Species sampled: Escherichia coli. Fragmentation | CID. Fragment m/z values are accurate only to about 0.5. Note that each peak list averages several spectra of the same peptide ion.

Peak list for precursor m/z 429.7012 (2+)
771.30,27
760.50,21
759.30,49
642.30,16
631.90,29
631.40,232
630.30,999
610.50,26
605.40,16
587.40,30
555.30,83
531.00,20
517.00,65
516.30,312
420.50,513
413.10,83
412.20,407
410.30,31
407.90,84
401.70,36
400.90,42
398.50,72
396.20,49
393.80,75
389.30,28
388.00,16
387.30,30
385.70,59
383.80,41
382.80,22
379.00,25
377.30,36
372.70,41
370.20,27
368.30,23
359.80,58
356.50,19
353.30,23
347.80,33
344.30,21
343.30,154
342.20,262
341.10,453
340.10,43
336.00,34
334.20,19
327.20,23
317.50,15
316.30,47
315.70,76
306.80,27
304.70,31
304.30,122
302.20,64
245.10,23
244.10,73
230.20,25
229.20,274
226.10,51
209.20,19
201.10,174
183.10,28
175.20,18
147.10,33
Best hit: VENPDER (95%)
Modifications: none; Calculated monoisotopic mass: 857.3879 Da; Intensity explained: 47%; Bonds covered: 5 of 6
Peak identities: 630.30: y5 | 420.50: prec-H2O²⁺ | 516.30: y4 | 229.20: b2 | 631.40: y5 isotope | 201.10: a2 | 304.30: y2 | 555.30: b5 | 759.30: y6 | 175.20: y1